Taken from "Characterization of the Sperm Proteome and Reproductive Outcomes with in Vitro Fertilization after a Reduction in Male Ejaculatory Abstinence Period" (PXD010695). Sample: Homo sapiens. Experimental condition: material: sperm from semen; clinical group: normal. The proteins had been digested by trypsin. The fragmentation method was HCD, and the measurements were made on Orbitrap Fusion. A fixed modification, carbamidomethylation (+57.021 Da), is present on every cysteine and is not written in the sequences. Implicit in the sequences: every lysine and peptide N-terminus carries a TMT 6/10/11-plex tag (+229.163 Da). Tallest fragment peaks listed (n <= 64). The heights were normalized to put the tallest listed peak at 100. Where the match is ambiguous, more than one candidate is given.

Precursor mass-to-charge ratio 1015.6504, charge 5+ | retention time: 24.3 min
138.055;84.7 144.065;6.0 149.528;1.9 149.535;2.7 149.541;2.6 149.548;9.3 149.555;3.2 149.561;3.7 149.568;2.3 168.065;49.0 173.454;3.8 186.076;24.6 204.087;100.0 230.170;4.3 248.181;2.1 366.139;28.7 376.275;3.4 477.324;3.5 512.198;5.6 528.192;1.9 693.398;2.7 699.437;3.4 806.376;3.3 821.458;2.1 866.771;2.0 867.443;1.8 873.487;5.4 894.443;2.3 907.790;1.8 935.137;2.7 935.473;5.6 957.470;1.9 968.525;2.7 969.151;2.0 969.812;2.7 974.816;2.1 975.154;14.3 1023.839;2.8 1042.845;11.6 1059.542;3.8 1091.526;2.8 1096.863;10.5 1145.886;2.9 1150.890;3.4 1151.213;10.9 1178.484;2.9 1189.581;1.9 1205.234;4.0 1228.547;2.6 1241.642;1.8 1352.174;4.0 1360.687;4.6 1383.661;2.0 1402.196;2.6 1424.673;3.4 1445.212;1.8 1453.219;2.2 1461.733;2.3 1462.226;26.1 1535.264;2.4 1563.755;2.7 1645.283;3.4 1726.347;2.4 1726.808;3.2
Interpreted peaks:
376.275  y1 +K
477.324  y2 +T
693.398  y4 +SE
821.458  y5 +Q
968.525  y6 +F
1241.642  y8 +CL
873.487  y10(2+) +KF
1059.542  y13(2+) +CPD
1461.733  b9-H2O
138.055  oxonium HexNAc fragment
144.065  oxonium HexNAc fragment
168.065  oxonium HexNAc-2H2O
186.076  oxonium HexNAc-H2O
204.087  oxonium HexNAc
366.139  oxonium HexHexNAc
528.192  oxonium Hex2HexNAc
975.154  Y1(3+)
1042.845  Y2(3+)
1096.863  Y3(3+)
1150.890  Y4(3+)
1360.687  Y0(2+)
1462.226  Y1(2+)
1563.755  Y2(2+)
230.170  intact tag
Best hit: NGSDCPDKFCLFQSETK with an N-glycan of about 2353 Da, composition not settled, taking the precursor as the M+1 isotope peak
Probability correct: 90%
Other contenders: n/a